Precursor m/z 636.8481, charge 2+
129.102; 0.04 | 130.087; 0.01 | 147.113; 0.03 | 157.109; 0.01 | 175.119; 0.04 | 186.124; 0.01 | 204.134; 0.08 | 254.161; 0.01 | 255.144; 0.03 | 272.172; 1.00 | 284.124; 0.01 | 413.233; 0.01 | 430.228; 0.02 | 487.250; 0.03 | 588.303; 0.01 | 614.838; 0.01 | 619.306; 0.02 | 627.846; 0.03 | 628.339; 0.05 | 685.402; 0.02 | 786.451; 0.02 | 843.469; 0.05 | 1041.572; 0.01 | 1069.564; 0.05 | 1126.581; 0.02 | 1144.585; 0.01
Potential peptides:
1. RLVTSQTGPEGK: 90%
PTMs: none; Matched intensity: 31%; Cleavages seen: 5 of 11; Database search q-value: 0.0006; Measured neutral mass: 1271.682 Da; Order not fixed by the main ion series: R1-Q6, P9-E10
Annotated peaks:
mz,ion
204.13,y2
628.34,p-NH3^2
1069.56,b10
843.47,b8
129.10,y1-H2O
627.85,p-H2O^2
147.11,y1
487.25,y5
786.45,b7
685.40,b6
430.23,y4
1126.58,b11
1041.57,a10
413.23,b8-H2O^2
588.30,y6
186.12,y2-H2O
130.09,y1-NH3
284.12,int(GPE)

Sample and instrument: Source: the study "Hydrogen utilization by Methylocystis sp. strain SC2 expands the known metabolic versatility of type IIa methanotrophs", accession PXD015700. Sampled organism(s): Methylocystis hydrogenophila. Recorded for this sample: strain: SC2; material: cells. Peptides were generated by digestion with trypsin. Recorded on Q Exactive.